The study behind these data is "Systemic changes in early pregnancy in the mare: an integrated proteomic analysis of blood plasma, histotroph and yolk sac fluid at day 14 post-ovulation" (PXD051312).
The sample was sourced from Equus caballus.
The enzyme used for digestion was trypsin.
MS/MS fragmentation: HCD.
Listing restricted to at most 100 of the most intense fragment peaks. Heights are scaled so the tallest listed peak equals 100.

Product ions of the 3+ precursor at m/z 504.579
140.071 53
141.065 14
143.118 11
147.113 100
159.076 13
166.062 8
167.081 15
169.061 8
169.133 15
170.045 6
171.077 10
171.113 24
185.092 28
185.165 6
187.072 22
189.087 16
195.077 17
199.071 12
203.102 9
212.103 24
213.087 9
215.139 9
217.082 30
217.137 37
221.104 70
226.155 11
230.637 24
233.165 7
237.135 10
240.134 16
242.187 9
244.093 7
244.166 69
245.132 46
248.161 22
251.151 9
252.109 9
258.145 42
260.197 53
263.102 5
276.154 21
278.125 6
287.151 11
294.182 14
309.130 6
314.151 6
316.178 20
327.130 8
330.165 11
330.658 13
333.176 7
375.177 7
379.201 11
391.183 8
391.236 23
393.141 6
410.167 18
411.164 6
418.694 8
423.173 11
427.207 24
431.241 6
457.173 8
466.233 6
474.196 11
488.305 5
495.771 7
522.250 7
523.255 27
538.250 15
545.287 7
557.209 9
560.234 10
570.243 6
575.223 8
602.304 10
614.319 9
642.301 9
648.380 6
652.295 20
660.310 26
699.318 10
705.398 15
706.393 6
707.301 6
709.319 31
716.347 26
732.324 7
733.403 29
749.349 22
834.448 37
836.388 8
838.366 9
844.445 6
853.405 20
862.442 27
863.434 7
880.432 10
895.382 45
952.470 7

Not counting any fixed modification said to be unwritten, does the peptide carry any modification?
No, there is none to report.

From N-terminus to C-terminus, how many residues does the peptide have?
Its length is 13 residues.

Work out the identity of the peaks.
147.11 → y1
294.18 → y2
431.24 → y3
545.29 → y4
602.30 → y5
716.35 → y6
853.41 → y7
427.21 → y7++
952.47 → y8
699.32 → y6-NH3
418.69 → y7-NH3++
213.09 → b2-H2O
203.10 → a2

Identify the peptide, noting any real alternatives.
ETSEIVHNGNHFK (prob. 99%)

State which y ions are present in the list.
y1, y2, y3, y4, y5, y6, y7 and y8.

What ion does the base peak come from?
The ion at m/z 147.113 is y1, corresponding to the last residue (K), charge 1+.

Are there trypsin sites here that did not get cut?
No.

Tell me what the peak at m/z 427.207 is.
At m/z 427.207: y7++, corresponding to the last 7 residues (HNGNHFK), charge 2+.